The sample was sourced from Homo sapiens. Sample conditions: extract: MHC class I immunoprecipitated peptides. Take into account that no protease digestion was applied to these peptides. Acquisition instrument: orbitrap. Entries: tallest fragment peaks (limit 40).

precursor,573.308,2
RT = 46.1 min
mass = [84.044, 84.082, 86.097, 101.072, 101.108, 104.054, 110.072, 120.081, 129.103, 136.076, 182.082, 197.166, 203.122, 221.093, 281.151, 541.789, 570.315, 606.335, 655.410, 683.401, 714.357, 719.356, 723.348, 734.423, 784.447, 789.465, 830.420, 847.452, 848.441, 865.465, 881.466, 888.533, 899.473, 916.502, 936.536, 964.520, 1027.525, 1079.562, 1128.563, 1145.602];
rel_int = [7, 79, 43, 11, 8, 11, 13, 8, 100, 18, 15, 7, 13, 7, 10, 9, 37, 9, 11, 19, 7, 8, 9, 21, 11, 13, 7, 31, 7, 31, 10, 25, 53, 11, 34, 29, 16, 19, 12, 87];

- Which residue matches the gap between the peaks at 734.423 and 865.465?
  Peak-to-peak difference 131.042; matches methionine (M), residue mass 131.040.

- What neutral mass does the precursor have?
  The m/z less the proton mass (1.00728), all multiplied by 2, is 1144.601 Da.

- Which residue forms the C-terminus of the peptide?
  Tyrosine [Y].

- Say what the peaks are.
  84.082 -> immonium K-NH3; 86.097 -> immonium L/I; 101.108 -> a1; 104.054 -> immonium M; 136.076 -> immonium Y; 182.082 -> y1; 281.151 -> y2; 734.423 -> b6; 847.452 -> b7-H2O; 848.441 -> b7-NH3; 865.465 -> b7; 1145.602 -> prec

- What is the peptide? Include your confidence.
  KLNSYKMVY
Posterior probability: 0.99
Looks chimeric with: RLYHITDQV, charge 2, m/z 572.81; its peaks: 570.315 -> b4; 683.401 -> b5; 784.447 -> b6; 899.473 -> b7